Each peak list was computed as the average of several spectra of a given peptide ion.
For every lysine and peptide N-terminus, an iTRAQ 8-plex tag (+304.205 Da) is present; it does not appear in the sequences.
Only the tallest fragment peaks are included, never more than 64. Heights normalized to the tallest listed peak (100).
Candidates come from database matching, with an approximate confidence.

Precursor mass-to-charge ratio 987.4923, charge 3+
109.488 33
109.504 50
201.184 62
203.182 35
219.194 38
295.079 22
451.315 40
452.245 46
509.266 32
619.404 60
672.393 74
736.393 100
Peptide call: M(ox)GINPIM(ox)M(ox)SAGELESGNAGEPAK - uncertain, 60%
Marked peaks: 295.08 -> int. M(ox)M(ox), 451.32 -> y1, 452.25 -> b1, 509.27 -> b2, 619.40 -> y3, 672.39 -> b4-CH4SO, 736.39 -> b4

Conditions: Sample source (organism): Arabidopsis thaliana. Fragmentation: HCD.